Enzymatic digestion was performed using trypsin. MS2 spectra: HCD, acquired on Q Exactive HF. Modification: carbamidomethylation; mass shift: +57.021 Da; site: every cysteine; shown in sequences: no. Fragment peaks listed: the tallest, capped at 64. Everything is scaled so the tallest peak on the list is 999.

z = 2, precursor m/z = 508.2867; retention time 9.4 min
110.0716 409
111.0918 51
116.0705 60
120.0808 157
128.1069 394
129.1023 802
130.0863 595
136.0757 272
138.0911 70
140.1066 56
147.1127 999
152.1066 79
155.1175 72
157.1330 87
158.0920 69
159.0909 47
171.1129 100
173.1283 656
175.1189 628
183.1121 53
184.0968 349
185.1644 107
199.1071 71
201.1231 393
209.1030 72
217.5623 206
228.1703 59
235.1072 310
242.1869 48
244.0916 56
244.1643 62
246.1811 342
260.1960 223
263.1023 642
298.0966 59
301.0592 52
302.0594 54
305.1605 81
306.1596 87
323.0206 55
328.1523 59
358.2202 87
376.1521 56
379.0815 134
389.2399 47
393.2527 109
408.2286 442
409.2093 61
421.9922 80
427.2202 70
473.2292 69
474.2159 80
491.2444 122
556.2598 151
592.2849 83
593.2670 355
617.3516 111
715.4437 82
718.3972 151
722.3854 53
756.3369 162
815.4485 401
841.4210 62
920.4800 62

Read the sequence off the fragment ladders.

The neutral mass is 1014.559 Da for the 2+ precursor at m/z 508.2867.

y ladder as read from the C-terminus, with water plus a proton (19.018) as the base:
y1 147.1127: +128.0949 = K
y2 260.1960: +113.0833 = L/I
y3 389.2399: +129.0439 = E
y? 617.3516: +228.1117 = maybe D + L/I, or E + V, or M + P; order not shown
y? 718.3972: +101.0456 = T
y? 815.4485: +97.0513 = P
What is left from the last y ion to MH+: 200.12 = maybe L/I + S, or T + V; order not shown

So far the sequence reads [200.12]PT[228.1117]ELK, with masses in place of the unread parts. Any L could be I.

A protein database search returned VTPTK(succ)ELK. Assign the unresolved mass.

200.12: VT, 200.116 by calculation
228.1117: K(succ), 228.111 by calculation
Calculated mass 1014.560 Da; observed 1014.559 Da.

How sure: almost certain, 99%
Matched peaks: 129.10 y1-H2O, 130.09 y1-NH3, 147.11 y1, 173.13 a2, 183.11 b2-H2O, 201.12 b2, 242.19 y2-H2O, 260.20 y2, 389.24 y3, 408.23 y6^2+, 409.21 int. PTK(succ)-H2O, 427.22 int. PTK(succ), 556.26 int. PTK(succ)E, 617.35 y4, 718.40 y5, 815.45 y6